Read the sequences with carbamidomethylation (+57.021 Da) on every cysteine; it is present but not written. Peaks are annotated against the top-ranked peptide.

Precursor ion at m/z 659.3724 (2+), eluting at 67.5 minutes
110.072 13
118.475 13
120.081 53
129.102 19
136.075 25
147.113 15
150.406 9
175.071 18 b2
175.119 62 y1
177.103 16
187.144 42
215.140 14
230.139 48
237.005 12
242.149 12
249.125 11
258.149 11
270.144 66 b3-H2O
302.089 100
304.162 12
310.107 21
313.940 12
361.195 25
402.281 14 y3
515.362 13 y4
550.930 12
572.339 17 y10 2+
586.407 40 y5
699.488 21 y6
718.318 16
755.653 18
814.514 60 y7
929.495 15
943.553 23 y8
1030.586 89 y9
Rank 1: SSISEDLAIVKR
Conf.: firm
Elemental formula: C56H100N16O20 | Precursor mass error: +0.2 ppm | Intensity explained: 44% | Residues the ladder does not order: V10-K11

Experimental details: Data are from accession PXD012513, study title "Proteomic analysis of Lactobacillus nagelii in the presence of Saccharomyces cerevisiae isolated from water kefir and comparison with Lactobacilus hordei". The sample: organism: Liquorilactobacillus hordei; strain: TMW 1.1822; material: whole culture cells; treatment: none (single culture); time: 10 hour; medium: water kefir medium. Enzyme: trypsin. MS2 spectra: HCD, acquired on Q Exactive HF.